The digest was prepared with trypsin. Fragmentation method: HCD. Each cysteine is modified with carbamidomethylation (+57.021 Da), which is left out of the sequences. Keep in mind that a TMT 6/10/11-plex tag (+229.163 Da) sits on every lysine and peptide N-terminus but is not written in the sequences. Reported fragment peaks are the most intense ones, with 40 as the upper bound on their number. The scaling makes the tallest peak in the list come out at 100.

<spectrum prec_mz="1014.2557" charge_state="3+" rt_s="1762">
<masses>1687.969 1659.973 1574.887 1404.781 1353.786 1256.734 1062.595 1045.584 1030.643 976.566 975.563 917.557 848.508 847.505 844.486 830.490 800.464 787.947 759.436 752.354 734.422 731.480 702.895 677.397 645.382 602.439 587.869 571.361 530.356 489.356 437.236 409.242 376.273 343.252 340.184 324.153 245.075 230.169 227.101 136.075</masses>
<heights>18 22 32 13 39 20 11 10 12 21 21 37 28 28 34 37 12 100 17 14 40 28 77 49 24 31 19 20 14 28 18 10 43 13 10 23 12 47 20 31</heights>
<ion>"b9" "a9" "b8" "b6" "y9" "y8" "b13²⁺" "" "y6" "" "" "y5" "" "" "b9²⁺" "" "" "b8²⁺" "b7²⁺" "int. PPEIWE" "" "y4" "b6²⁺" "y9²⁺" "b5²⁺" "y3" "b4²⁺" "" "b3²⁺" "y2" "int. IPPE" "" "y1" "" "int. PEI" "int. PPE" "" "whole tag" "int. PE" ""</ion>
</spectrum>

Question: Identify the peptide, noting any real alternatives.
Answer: KKDDDDLGIPPEIWELLK, probability 99%